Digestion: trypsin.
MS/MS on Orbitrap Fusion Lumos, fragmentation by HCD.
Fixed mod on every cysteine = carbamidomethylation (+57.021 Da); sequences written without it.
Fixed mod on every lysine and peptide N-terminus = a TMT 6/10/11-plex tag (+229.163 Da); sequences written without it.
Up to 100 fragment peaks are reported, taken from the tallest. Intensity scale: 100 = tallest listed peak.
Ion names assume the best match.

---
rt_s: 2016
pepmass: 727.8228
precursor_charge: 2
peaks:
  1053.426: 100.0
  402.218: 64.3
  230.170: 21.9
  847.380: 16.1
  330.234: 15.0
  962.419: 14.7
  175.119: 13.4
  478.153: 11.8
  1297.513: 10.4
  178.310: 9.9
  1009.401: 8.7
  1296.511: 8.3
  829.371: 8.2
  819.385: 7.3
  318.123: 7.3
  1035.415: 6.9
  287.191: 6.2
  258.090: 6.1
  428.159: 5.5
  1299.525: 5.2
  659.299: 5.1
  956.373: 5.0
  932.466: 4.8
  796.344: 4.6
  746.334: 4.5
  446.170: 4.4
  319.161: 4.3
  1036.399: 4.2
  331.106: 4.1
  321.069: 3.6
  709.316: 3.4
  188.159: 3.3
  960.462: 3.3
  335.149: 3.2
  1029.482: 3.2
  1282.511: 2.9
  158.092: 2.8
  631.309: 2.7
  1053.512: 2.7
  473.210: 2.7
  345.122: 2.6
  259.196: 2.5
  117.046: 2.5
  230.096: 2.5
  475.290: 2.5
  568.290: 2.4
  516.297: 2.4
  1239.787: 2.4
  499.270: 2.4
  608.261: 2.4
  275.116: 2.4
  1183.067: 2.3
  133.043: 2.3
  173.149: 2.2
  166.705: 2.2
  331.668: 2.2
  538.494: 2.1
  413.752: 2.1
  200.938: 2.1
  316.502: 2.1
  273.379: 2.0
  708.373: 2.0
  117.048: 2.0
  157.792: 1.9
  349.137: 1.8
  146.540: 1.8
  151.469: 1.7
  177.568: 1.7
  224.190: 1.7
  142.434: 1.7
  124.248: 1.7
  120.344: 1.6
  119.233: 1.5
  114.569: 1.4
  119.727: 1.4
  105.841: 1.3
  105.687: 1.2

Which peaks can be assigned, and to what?
133.043 imm. C(cam); 158.092 y1-NH3; 175.119 y1; 230.096 PC-CO internal; 230.170 whole tag; 258.090 PC internal; 259.196 a1; 287.191 b1; 318.123 y2-NH3; 321.069 CC internal; 335.149 y2; 345.122 PCS internal; 402.218 b2; 446.170 PCST internal; 478.153 y3-NH3; 499.270 b3; 608.261 y4; 631.309 a4; 659.299 b4; 709.316 y5; 746.334 b5; 796.344 y6; 819.385 a6; 829.371 b6-H2O; 847.380 b6; 932.466 a7; 956.373 y7; 960.462 b7; 1035.415 y8-H2O; 1036.399 y8-NH3; 1053.426 y8

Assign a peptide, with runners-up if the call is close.
GDPCSTICCR, very strong